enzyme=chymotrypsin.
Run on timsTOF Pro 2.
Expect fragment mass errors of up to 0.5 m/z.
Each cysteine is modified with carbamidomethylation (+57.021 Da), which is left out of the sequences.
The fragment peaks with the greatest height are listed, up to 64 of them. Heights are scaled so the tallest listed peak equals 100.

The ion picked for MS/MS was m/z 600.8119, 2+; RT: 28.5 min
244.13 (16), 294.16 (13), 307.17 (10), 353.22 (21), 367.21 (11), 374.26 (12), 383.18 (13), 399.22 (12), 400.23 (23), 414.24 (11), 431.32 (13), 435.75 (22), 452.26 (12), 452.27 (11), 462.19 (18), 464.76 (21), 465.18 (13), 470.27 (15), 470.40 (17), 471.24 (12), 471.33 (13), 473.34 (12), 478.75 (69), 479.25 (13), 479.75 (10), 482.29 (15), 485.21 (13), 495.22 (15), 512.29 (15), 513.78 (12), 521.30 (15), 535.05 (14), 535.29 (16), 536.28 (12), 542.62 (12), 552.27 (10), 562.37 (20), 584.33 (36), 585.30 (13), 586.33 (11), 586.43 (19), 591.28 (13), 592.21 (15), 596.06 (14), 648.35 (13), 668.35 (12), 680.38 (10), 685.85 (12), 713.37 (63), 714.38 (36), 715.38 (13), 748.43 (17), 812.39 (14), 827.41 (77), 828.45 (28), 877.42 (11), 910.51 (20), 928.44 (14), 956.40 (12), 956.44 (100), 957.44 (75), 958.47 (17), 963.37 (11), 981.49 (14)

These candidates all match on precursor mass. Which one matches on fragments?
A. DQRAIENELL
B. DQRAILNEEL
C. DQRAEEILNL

It's A: DQRAIENELL. b and y ions matched: 12 for A, 8 for B and 6 for C.

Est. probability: 99%
Annotated peaks: 244.13 [b2]; 374.26 [y3]; 383.18 [b3-17]; 400.23 [b3]; 478.75 [b8^2]; 584.33 [b5]; 585.30 [b5 iso1]; 713.37 [b6]; 714.38 [b6 iso1]; 827.41 [b7]; 828.45 [b7 iso1]; 956.44 [b8]